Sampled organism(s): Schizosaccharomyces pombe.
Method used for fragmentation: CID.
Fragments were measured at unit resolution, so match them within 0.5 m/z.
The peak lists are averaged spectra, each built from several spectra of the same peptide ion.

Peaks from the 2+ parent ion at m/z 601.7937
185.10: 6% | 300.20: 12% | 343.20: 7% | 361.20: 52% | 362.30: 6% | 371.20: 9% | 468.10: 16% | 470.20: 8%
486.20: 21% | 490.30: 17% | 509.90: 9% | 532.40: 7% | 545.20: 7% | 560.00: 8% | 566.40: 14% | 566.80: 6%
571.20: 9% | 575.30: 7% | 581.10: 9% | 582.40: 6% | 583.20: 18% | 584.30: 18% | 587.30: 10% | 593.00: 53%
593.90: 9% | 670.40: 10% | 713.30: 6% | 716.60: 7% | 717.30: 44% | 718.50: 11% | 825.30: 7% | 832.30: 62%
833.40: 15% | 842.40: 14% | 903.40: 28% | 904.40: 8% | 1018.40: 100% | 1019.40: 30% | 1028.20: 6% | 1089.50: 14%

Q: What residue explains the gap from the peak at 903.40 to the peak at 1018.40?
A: A difference of 115.00 is observed; it matches aspartate (D), residue mass 115.03.

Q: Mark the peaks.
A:
y2 +WR 361.20
y3 +E 490.30
y5 +IN 717.30
y6 +D 832.30
y7 +A 903.40
y8 +D 1018.40
y8^2 509.90
y9 +A 1089.50
y9^2 545.20
b2 +IA 185.10
b3 +D 300.20
b4 +A 371.20
b5 +D 486.20
b7 +IN 713.30
b8 +E 842.40
y4-NH3 587.30
b8-NH3 825.30
precursor-H2O^2 593.00
y2+i 362.30
y6+i 833.40
y7+i 904.40
y8+i 1019.40

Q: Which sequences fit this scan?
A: IADADINEWR
Certainty: very high

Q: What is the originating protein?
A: Uncharacterized oxidoreductase C30D10.05c (SPBC30D10.05c, O14351), residues 95 to 104.

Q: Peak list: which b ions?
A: b2, b3, b4, b5, b7 and b8.

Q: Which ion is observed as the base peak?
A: m/z 1018.40 is assigned as y8, that is, the last 8 residues (DADINEWR), charge 1+.

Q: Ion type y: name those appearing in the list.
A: y2, y3, y5, y6, y7, y8 and y9.